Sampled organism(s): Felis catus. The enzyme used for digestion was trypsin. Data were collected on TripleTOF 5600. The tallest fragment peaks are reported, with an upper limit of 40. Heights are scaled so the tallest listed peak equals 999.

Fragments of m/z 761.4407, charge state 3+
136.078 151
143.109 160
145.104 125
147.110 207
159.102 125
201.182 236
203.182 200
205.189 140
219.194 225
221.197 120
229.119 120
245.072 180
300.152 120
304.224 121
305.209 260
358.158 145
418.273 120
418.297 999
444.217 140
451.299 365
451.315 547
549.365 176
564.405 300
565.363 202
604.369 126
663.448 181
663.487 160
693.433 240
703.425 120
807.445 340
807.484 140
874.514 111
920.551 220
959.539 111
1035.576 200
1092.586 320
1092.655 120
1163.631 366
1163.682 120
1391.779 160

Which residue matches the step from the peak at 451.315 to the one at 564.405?
Observed 113.090, residue mass 113.084, matched to leucine or isoleucine (L/I).

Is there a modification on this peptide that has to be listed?
Yes. Present: an iTRAQ 8-plex tag on the N-terminus and an iTRAQ 8-plex tag on K15.

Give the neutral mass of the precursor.
2281.300 Da. Working: subtract the proton mass 1.00728 from the m/z, then multiply by 3.

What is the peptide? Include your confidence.
[+304.2054]-IFQNLDGALDEVVLK[+304.2054] [secure, 99%]

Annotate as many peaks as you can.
[(300.152, "internal-ALD"), (358.158, "internal-LDE"), (418.297, "b1"), (451.315, "y1"), (564.405, "y2"), (565.363, "b2"), (693.433, "b3"), (920.551, "b5"), (1035.576, "b6"), (1092.586, "b7"), (1163.631, "b8")]

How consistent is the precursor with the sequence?
The calculated m/z is 761.4454, so the error is -6.1 ppm.

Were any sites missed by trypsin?
No.